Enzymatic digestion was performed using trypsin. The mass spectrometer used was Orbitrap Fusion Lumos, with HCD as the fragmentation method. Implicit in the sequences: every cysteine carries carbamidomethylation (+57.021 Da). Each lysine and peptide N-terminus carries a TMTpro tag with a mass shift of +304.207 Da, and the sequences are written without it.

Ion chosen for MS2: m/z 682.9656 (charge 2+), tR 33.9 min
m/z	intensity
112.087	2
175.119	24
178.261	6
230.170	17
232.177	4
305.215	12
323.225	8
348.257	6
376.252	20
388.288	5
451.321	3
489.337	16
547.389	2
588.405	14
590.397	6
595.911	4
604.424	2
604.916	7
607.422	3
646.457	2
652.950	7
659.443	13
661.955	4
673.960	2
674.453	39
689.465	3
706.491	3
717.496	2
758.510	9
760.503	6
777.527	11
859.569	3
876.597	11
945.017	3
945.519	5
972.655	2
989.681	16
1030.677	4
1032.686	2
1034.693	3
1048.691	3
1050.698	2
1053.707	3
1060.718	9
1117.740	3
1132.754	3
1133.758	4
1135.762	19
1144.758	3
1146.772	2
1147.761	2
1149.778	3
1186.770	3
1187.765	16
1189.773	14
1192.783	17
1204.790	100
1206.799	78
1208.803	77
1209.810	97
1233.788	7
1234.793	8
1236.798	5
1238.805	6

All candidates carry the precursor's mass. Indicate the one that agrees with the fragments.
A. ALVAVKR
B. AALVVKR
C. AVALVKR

Option A. The b and y ions that match come to 12 for A, 8 for B and 8 for C.

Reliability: 99%
Fragment assignments: imm R-NH3 112.087 | y(1) 175.119 | cleaved tag 305.215 | a(1) 348.257 | b(1) 376.252 | b(2) 489.337 | b(3) 588.405 | y(2)-NH3 590.397 | b(6)++ 595.911 | y(2) 607.422 | b(4) 659.443 | precursor-H2O++ 673.960 | precursor-NH3++ 674.453 | y(3)-NH3 689.465 | y(3) 706.491 | b(5) 758.510 | y(4)-NH3 760.503 | y(4) 777.527 | y(5)-NH3 859.569 | y(5) 876.597 | y(6)-NH3 972.655 | y(6) 989.681